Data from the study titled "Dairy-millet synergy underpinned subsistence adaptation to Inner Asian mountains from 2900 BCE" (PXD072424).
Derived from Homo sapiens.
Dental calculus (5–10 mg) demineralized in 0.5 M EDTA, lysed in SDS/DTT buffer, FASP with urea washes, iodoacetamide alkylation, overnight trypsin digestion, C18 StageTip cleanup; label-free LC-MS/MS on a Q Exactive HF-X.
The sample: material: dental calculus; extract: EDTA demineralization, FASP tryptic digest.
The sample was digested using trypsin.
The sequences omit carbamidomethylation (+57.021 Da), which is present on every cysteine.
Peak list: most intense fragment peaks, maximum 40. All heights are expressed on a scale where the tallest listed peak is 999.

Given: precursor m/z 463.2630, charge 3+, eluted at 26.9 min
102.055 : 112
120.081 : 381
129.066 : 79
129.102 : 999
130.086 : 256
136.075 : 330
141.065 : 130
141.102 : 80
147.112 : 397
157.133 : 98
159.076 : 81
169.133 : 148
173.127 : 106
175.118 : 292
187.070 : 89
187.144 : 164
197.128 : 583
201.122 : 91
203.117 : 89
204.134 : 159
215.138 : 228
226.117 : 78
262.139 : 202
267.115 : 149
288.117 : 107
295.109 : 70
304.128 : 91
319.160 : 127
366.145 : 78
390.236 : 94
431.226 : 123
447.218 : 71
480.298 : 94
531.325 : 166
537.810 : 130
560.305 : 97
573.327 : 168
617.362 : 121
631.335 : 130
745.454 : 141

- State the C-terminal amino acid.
  K, lysine.

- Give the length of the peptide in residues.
  The peptide has 12 residues.

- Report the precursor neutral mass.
  Subtract 1.00728 from the m/z and multiply the result by 3: 1386.767 Da.

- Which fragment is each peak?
  129.102 -> y1-H2O | 147.112 -> y1 | 130.086 -> y1-NH3 | 215.138 -> a2 | 262.139 -> y2 | 573.327 -> y10++ | 745.454 -> y6 | 537.810 -> y9++ | 617.362 -> y5 | 102.055 -> a1 | 288.117 -> internal AN(+0.98)T | 390.236 -> y3 | 480.298 -> y8++

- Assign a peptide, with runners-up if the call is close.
  ELAN(+0.98)TIKNIKDK
Estimated confidence: very strong

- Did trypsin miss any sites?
  Yes: after K7 and K10 (2 in all).

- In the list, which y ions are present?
  y1, y2, y3, y5, y6, y8, y9 and y10.

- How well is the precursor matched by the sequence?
  The theoretical m/z is 463.2646, which gives an error of -3.4 ppm.

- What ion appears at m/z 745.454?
  Identity of m/z 745.454: y6 - the last 6 residues (KNIKDK), charge 1+.